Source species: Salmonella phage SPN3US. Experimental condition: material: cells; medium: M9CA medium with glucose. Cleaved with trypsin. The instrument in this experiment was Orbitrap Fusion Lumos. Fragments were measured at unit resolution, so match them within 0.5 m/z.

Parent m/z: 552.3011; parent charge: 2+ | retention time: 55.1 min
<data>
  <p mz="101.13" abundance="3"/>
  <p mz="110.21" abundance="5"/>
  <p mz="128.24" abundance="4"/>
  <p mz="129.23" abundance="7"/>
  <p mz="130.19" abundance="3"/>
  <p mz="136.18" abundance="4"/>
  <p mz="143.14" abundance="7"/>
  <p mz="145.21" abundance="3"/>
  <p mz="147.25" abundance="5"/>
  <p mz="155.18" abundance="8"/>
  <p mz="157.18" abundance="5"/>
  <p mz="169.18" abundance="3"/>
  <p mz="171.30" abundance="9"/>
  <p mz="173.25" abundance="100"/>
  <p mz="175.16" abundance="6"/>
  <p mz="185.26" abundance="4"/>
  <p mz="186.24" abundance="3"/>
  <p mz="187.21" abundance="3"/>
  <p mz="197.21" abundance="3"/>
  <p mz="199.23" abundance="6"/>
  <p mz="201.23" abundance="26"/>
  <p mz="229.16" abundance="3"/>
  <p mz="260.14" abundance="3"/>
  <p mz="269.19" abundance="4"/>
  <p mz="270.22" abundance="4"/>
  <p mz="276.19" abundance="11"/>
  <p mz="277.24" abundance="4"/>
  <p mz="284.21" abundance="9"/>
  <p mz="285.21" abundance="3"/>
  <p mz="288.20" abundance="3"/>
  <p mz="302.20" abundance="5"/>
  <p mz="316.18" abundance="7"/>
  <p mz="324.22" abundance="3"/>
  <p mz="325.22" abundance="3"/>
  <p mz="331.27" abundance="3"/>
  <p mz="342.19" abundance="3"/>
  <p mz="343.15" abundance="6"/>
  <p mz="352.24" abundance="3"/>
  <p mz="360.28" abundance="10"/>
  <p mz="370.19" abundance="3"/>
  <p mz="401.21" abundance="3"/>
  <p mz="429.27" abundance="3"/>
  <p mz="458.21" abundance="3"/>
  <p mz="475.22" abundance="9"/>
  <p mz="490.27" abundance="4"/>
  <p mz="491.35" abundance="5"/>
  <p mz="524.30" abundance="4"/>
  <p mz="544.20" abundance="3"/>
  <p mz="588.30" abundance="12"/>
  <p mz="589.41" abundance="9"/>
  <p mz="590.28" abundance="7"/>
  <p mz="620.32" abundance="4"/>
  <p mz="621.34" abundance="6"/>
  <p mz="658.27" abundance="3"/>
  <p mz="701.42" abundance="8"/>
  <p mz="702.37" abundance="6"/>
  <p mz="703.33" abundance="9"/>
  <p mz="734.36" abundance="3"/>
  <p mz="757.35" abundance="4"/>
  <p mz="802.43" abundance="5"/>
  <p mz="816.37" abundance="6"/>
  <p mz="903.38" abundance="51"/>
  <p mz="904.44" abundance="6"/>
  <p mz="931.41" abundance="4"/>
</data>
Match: TVSDILDNVK - 99%
Bonds covered: 7 of 9 | Neutral mass: 1102.588 Da | Residues whose order the peaks leave open: T1-V2, N8-V9
Assigned peaks: 147.25 is y(1) | 360.28 is y(3) | 475.22 is y(4) | 588.30 is y(5) | 701.42 is y(6) | 816.37 is y(7) | 903.38 is y(8) | 201.23 is b(2) | 288.20 is b(3) | 229.16 is y(2)-NH3 | 343.15 is y(3)-NH3 | 458.21 is y(4)-NH3 | 173.25 is a(2) | 260.14 is a(3) | 904.44 is y(8) M+1